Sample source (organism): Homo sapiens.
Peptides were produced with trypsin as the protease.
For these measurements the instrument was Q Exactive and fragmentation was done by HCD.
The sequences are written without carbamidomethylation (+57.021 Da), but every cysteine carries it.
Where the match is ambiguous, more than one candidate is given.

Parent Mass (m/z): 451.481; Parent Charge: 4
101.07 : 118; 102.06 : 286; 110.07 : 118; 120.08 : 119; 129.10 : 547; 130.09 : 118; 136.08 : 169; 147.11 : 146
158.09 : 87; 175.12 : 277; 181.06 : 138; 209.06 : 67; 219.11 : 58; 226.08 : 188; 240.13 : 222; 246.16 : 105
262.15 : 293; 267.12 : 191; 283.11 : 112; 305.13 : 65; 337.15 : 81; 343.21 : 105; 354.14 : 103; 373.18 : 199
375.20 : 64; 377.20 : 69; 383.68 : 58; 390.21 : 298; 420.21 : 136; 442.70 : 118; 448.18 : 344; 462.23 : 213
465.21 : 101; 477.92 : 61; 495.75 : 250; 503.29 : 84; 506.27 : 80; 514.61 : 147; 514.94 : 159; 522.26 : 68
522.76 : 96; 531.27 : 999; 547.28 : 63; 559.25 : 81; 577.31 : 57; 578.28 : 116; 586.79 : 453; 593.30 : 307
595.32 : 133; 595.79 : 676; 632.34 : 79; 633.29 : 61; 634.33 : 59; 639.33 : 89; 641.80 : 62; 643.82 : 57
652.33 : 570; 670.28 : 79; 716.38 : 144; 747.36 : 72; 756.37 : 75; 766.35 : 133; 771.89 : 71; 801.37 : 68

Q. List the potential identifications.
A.
- ENQKLEASRDELQSR (confidence 99%)

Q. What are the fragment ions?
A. 101.07 (Q immonium), 102.06 (a1), 158.09 (y1-NH3), 175.12 (y1), 226.08 (b2-H2O), 262.15 (y2), 354.14 (b3-H2O), 373.18 (y3-NH3), 390.21 (y3), 477.92 (y12+++), 495.75 (y8++), 503.29 (y4), 522.26 (y9-H2O++), 522.76 (y9-NH3++), 531.27 (y9++), 586.79 (y10-H2O++), 595.32 (b5-H2O), 595.79 (y10++), 632.34 (y5), 641.80 (b11-H2O++), 643.82 (y11-NH3++), 652.33 (y11++), 716.38 (y12++), 747.36 (y6), 771.89 (y13-NH3++)

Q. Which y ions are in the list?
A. y1, y2, y3, y4, y5, y6, y8, y9, y10, y11 and y12.

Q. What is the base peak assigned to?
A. m/z 531.27, ion y9++, the last 9 residues (ASRDELQSR), charge 2+.

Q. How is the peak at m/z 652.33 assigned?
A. m/z 652.33: y11++, the last 11 residues (LEASRDELQSR), charge 2+.